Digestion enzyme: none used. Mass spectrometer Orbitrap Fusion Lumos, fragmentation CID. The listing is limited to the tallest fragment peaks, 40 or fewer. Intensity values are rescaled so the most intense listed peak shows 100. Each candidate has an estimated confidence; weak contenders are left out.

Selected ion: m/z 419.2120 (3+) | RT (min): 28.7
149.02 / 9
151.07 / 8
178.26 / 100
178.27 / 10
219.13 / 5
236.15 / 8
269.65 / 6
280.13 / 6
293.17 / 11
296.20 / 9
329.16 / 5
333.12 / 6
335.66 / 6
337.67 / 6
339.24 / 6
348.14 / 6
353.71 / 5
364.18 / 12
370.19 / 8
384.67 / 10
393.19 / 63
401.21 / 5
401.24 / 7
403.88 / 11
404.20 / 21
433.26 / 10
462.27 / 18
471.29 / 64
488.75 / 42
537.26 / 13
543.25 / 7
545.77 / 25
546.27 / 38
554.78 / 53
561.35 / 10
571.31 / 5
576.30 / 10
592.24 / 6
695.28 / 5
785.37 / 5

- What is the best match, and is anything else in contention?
  RLYKYDHNF
Estimated confidence: 0.99
Not ruled out: nothing close

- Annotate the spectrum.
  {"y2": 280.13, "y5++": 348.14, "b5-H2O++": 353.71, "b3": 433.26, "b7++": 488.75, "b8-NH3++": 537.26, "b8++": 545.77, "b4": 561.35, "y5": 695.28}

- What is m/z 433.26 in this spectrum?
  m/z 433.26 corresponds to b3, i.e. the first 3 residues (RLY), charge 1+.

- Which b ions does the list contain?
  b3, b4, b7 and b8.